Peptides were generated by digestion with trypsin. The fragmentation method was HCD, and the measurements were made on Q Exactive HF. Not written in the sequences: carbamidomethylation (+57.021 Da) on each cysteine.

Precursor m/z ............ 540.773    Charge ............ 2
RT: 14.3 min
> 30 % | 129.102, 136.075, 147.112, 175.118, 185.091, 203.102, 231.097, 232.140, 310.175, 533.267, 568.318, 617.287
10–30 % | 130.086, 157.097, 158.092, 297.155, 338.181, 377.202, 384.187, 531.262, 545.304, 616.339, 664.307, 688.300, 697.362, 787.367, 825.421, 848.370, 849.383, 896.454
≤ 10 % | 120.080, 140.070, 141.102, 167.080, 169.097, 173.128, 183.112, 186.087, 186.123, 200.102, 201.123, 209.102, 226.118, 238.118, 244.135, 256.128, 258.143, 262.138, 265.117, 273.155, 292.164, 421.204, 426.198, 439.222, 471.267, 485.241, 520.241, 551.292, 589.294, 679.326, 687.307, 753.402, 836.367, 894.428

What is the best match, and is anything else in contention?
SPAQEPPQAR (99%)

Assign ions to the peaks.
175.118 [y1], 471.267 [y4], 568.318 [y5], 697.362 [y6], 825.421 [y7], 896.454 [y8], 185.091 [b2], 256.128 [b3], 384.187 [b4], 158.092 [y1-17], 551.292 [y5-17], 167.080 [b2-18], 238.118 [b3-18], 157.097 [a2], 297.155 [int PAQ], 426.198 [int PAQE]

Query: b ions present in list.
b2, b3 and b4.

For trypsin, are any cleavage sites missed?
Missed cleavages: none.

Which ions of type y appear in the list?
y1, y4, y5, y6, y7 and y8.

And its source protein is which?
Nonsense-mediated mRNA decay factor SMG5 (Smg5, Q6ZPY2), residues 537 to 546.